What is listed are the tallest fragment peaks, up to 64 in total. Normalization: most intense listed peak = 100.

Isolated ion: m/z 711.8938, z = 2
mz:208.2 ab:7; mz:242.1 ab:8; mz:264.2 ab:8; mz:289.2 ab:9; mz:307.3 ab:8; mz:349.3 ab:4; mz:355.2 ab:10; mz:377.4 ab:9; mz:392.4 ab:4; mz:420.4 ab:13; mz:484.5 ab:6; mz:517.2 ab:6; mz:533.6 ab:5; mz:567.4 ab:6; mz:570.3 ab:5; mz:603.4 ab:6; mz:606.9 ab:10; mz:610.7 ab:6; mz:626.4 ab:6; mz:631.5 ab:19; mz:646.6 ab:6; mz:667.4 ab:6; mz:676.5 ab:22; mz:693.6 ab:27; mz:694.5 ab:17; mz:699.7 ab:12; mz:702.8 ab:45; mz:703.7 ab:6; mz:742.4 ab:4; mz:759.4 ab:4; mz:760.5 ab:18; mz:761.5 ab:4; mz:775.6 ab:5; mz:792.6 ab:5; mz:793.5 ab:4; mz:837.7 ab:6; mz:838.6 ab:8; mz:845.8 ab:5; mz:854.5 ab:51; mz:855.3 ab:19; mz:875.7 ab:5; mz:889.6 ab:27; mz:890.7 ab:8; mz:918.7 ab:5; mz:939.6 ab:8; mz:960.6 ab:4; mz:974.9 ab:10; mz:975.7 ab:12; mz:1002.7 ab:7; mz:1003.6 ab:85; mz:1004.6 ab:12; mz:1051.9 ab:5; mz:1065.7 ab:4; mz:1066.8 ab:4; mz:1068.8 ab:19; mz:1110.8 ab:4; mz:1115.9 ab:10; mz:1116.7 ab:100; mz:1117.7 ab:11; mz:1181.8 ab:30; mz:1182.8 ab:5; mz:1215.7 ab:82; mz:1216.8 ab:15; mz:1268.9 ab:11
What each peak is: 242.1 y_2 | 484.5 y_4 | 631.5 y_5 | 760.5 y_6 | 889.6 y_7 | 1003.6 y_8 | 1116.7 y_9 | 1215.7 y_10 | 676.5 y_11^2+ | 208.2 b_2 | 307.3 b_3 | 420.4 b_4 | 792.6 b_7 | 939.6 b_8 | 1068.8 b_9 | 1181.8 b_10 | 1268.9 b_11 | 742.4 y_6-18 | 289.2 b_3-18 | 646.6 b_6-17 | 775.6 b_7-17 | 392.4 a_4 | 702.8 precursor-18^2+ | 761.5 y_6 iso1 | 890.7 y_7 iso1 | 1004.6 y_8 iso1 | 1117.7 y_9 iso1 | 1182.8 b_10 iso1 | 1216.8 y_10 iso1
Proposed sequence: AK[+8.0142]VINEEFEISK[+8.0142]
Confidence: confident
Modifications: a heavy SILAC label on K2 and a heavy SILAC label on K12 | Elemental formula: C51[13C]12H103N11[15N]4O21 | Monoisotopic mass: 1421.7737 Da | Error: -0.5 ppm | Intensity explained: 66% | Protein: Probable malate:quinone oxidoreductase 2 (mqo2, P65424) | Residues: 80-91 | Taxon: Staphylococcus aureus | Precursor neutral mass: 1421.773 Da | Stretches of unproven order: none

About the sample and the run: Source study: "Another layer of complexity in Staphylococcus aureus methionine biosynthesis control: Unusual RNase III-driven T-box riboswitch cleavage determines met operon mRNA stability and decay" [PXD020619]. Sample organism: Staphylococcus aureus subsp. aureus str. Newman. The sample: strain: Newman; material: cells; medium: chemically defined medium without methionine; treatment: methionine addition after methionine deprivation; dose: 10 mM methionine. Digestion protease: trypsin. MS2 resolution: low (0.5 m/z tolerance).